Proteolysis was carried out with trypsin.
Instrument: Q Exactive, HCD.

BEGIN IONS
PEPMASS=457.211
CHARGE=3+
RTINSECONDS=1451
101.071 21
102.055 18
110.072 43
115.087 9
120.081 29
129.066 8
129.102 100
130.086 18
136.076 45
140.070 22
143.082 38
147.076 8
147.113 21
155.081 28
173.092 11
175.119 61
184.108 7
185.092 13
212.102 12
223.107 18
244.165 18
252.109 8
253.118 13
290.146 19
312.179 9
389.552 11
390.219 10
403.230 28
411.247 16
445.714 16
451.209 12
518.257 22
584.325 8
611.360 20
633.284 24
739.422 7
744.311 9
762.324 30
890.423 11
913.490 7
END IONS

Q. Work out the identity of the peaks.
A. 101.071 (a1+), 102.055 (imm E), 136.076 (imm Y), 175.119 (y1+), 212.102 (b2-H2O+), 290.146 (y2+), 403.230 (y3+), 445.714 (y7++), 451.209 (precursor-H2O+++), 518.257 (y4+), 633.284 (y5+), 744.311 (y6-H2O+), 762.324 (y6+), 890.423 (y7+)

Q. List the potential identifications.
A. {"QTSYKEDDLDR": "99%"}

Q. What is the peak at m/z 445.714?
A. m/z 445.714 represents y7++, namely the last 7 residues (KEDDLDR), charge 2+.

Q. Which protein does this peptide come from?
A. Zinc finger protein ZIPIC (ZIPIC, Q9VAB8), residues 90 to 100.

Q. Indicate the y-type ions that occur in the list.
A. y1, y2, y3, y4, y5, y6 and y7.